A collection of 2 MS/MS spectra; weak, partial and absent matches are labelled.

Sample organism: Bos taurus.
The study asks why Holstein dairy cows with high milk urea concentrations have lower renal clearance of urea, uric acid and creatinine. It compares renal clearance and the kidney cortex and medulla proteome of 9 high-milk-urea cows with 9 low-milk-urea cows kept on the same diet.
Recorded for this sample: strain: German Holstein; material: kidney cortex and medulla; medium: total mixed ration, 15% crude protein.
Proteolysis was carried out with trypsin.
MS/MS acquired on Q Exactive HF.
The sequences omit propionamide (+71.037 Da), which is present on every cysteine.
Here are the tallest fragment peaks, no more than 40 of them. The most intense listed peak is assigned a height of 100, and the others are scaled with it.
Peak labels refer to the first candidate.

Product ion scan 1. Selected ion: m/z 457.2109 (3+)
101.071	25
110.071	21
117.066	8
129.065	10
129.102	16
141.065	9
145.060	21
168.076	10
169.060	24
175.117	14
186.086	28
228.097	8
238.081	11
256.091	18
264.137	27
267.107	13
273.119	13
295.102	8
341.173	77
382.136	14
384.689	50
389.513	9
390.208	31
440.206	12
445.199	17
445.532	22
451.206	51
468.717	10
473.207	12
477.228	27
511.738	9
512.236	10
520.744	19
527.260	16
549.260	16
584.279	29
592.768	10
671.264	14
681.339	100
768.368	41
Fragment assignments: 175.117 (y1 +R); 390.208 (y3 +SQ); 527.260 (y4 +H); 264.137 (y4++); 584.279 (y5 +G); 681.339 (y6 +P); 341.173 (y6++); 768.368 (y7 +S); 384.689 (y7++); 477.228 (y9++ +GQ); 520.744 (y10++ +S); 549.260 (y11++ +G); 592.768 (y12++ +S); 186.086 (b2 +QG); 273.119 (b3 +S); 440.206 (y8-NH3++); 468.717 (y9-NH3++); 511.738 (y10-H2O++); 512.236 (y10-NH3++); 168.076 (b2-H2O); 169.060 (b2-NH3); 256.091 (b3-NH3); 671.264 (b8-H2O); 101.071 (a1); 451.206 (parent-H2O+++); 117.066 (int(GS-CO)); 145.060 (int(GS)); 110.071 (immonium H)
Match: QGSGSGQSPGHSQR
Confidence in the match: 0.75
Alternatives: something unlisted (prob. 0.25)
Observed mass: 1368.611 Da

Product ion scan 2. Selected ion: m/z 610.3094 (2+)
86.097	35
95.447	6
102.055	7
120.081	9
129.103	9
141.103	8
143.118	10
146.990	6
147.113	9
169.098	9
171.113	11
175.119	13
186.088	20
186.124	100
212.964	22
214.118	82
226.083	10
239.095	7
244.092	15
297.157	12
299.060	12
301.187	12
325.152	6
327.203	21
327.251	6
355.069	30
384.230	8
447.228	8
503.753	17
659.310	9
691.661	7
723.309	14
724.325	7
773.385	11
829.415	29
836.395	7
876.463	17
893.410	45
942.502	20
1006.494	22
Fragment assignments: 175.119 (y1 +R); 447.228 (y4 +GTN); 723.309 (y6 +Q(deam)M(ox)); 836.395 (y7 +L); 893.410 (y8 +G); 1006.494 (y9 +I); 503.753 (y9++); 214.118 (b2 +NV); 327.203 (b3 +I); 384.230 (b4 +G); 773.385 (b7 +LQ(deam)M(ox)); 659.310 (y6-CH4SO); 829.415 (y8-CH4SO); 942.502 (y9-CH4SO); 186.124 (a2); 143.118 (int(IG-CO)); 171.113 (int(IG)); 86.097 (immonium L/I)
Match: NVIGLQ(deam)M(ox)GTNR
Confidence in the match: 0.80
Alternatives: NVIGLQM(ox)GTN(deam)R (prob. 0.15)
Protein's organism: Bos taurus
Observed mass: 1218.604 Da